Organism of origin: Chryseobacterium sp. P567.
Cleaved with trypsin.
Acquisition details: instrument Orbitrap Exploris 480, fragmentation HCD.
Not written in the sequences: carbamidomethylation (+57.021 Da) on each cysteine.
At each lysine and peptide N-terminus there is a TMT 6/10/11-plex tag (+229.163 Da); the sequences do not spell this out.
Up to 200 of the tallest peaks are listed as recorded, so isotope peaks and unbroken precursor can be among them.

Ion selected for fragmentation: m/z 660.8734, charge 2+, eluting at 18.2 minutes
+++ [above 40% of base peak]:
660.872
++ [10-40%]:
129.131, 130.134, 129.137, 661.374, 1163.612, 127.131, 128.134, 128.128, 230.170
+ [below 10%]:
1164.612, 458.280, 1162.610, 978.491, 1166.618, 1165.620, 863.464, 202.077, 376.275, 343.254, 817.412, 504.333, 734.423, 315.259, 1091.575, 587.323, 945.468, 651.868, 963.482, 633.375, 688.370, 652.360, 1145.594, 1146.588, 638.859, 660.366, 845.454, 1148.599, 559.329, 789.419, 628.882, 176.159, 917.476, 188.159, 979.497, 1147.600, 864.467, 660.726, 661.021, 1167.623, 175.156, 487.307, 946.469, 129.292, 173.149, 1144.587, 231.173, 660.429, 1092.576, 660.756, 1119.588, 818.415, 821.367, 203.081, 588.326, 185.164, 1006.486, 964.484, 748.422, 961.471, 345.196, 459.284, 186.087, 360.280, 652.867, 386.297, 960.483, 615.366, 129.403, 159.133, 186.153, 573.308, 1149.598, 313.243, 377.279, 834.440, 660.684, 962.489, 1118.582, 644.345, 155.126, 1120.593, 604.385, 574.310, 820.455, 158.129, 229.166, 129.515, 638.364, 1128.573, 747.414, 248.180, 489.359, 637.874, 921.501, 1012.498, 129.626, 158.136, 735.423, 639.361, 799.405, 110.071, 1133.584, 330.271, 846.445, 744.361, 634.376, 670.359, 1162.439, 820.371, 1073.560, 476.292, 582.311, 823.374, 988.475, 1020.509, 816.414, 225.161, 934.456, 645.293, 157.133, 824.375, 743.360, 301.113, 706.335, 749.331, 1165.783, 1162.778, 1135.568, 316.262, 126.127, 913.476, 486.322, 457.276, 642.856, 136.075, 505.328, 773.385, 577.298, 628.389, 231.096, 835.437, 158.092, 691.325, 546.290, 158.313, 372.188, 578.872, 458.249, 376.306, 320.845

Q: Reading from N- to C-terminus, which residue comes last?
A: Residue: lysine (K).

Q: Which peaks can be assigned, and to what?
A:
126.13  tag reporter
127.13  tag reporter
128.13  tag reporter
128.13  tag reporter
129.13  tag reporter
129.14  tag reporter
130.13  tag reporter
230.17  cleaved tag
231.10  internal ET
231.17  cleaved tag 13C
315.26  a1
316.26  a1 13C
343.25  b1
376.28  y1
377.28  y1 13C
458.28  b2
459.28  b2 13C
486.32  y2-H2O
487.31  y2-NH3
504.33  y2
559.33  a3
587.32  b3
588.33  b3 13C
615.37  y3-H2O
633.38  y3
634.38  y3 13C
651.87  precursor-H2O^2
652.36  precursor-NH3^2
652.87  precursor-NH3^2 13C
660.87  precursor^2
661.37  precursor^2 13C
670.36  b4-H2O
688.37  b4
734.42  y4
735.42  y4 13C
789.42  a5
799.41  b5-H2O
817.41  b5
818.42  b5 13C
845.45  y5-H2O
846.45  y5-NH3
863.46  y5
864.47  y5 13C
917.48  a6
945.47  b6
946.47  b6 13C
960.48  y6-H2O
961.47  y6-NH3
978.49  y6
979.50  y6 13C

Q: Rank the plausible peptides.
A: IDETEQK
Confidence in the match: confident

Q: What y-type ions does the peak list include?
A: y1, y2, y3, y4, y5 and y6.

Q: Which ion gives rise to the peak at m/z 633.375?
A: Peak m/z 633.375 -> y3: the last 3 residues (EQK), charge 1+.

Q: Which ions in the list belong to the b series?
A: b1, b2, b3, b4, b5 and b6.

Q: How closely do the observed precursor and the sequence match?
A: Error -1.2 ppm vs. calculated m/z 660.8742.